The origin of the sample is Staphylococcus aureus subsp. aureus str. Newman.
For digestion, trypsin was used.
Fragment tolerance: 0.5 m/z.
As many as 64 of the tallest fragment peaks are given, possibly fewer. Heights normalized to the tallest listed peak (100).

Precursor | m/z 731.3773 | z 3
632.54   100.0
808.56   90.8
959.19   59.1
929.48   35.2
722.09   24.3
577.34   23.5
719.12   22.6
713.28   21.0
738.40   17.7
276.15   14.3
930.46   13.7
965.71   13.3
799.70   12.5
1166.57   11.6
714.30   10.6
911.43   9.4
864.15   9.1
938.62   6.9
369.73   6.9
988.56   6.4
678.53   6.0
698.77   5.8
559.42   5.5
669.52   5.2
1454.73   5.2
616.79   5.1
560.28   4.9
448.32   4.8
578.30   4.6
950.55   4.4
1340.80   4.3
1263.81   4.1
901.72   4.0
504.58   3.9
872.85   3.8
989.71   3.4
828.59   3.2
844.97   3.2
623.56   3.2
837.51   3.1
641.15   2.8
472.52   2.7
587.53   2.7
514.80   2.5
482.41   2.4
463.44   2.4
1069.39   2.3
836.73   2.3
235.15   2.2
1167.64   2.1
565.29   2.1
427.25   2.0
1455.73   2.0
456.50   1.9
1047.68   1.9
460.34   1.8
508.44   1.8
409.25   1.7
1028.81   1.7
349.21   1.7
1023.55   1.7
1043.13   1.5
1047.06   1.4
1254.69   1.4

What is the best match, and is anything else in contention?
VYGKEPPGTPPMTVPHLDTR (confident)

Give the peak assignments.
235.15 a2+, 276.15 y2+, 369.73 y6++, 448.32 b4+, 577.34 b5+, 578.30 b5+ isotope, 632.54 y11++, 669.52 b13-H2O++, 678.53 b13++, 719.12 b14-H2O++, 738.40 y6+, 799.70 y15-H2O++, 808.56 y15++, 837.51 y7+, 844.97 b16++, 864.15 y16-H2O++, 872.85 y16++, 901.72 b17++, 911.43 b9-H2O+, 929.48 b9+, 930.46 b9+ isotope, 938.62 y8+, 959.19 b18++, 965.71 y18++, 1166.57 y10+, 1167.64 y10+ isotope, 1254.69 b12+, 1454.73 b14+, 1455.73 b14+ isotope

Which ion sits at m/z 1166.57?
The ion at m/z 1166.57 is y10+, corresponding to the last 10 residues (PMTVPHLDTR), charge 1+.

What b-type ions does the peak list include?
b4, b5, b9, b12, b13, b14, b16, b17 and b18.

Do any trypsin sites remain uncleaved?
Yes: after K4 (1 in all).